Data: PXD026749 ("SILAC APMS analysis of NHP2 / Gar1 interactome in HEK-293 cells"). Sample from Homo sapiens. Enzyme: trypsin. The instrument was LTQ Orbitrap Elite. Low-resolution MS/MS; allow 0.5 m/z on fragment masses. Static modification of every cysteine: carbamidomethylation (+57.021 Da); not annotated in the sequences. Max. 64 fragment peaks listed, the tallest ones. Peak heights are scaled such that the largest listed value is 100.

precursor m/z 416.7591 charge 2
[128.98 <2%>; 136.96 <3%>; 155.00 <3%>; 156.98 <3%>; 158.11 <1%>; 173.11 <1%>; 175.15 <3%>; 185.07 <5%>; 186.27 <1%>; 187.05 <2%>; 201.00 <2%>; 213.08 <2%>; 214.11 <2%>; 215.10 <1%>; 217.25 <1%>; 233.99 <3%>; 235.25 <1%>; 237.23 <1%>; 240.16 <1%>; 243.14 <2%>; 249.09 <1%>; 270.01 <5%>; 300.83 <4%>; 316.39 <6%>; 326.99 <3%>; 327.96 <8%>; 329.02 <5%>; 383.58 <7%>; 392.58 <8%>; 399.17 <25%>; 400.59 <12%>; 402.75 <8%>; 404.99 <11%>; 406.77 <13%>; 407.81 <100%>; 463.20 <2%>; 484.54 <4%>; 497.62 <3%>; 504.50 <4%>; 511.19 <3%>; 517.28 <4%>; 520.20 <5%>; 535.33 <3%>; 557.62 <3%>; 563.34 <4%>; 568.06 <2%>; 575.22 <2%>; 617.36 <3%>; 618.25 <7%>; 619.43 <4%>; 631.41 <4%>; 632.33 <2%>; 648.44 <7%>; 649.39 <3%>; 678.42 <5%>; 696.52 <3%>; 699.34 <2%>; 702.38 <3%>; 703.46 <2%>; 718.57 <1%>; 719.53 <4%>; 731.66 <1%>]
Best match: LALK[+8.0142]EDK[+8.0142], probability 99%
Calculated monoisotopic mass: 831.5037 Da; Matched intensity: 46%; Bonds covered: 4 of 6; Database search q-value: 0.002; Taxon: Homo sapiens; Precursor neutral mass: 831.504 Da; Stretches of unproven order: L1-A2, L3-K4
Peak assignments: 407.81 = parent-H2O^2+, 399.17 = y3, 648.44 = y5, 185.07 = b2, 678.42 = b6, 563.34 = b5, 631.41 = y5-NH3, 517.28 = y4-H2O, 702.38 = y6-NH3, 649.39 = y5 iso1